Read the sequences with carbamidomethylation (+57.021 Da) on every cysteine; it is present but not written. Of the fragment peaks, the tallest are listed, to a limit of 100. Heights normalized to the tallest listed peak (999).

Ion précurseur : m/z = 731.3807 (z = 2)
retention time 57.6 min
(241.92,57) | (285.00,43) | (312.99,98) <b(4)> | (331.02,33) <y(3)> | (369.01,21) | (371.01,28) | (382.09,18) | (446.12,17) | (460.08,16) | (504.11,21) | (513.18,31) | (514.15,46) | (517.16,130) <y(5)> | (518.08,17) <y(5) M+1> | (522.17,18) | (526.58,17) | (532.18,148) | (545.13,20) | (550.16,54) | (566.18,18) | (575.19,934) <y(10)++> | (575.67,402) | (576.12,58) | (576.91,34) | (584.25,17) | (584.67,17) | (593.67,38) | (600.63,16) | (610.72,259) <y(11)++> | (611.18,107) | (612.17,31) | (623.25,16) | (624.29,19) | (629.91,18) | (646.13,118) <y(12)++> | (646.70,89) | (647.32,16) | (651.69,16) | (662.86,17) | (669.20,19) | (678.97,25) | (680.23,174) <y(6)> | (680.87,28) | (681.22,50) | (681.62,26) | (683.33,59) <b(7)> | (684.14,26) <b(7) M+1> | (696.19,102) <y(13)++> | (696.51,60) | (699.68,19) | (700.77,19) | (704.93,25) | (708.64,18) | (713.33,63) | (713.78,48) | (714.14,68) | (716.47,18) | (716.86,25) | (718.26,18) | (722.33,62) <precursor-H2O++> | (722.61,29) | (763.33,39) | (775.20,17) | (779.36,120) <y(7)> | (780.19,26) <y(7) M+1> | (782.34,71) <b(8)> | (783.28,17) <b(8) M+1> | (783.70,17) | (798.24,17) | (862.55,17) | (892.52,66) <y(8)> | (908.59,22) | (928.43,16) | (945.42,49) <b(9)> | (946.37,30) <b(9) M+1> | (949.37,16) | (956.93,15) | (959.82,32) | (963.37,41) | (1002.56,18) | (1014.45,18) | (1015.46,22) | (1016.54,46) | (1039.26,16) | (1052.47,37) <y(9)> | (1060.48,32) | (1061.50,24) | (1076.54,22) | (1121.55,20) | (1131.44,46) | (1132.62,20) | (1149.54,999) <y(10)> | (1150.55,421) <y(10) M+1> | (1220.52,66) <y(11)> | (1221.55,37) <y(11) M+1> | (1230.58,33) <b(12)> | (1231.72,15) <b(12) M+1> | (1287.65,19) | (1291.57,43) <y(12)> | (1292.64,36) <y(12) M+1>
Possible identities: {"AVAAPCIVYGEVGR": 0.99}
Modifications: only the fixed ones; Calculated mass: 1460.7446 Da; Error: +1.5 ppm; Explained intensity: 61%; Precursor neutral mass: 1460.747 Da

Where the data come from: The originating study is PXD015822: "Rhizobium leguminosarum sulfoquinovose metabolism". Species sampled: Rhizobium cf. leguminosarum. Sample details: material: whole cell lysate; treatment: sulfoquinovose. Digestion enzyme: trypsin. Acquired on LTQ Orbitrap Elite with CID. Fragment masses are of low resolution, good to about 0.5 m/z.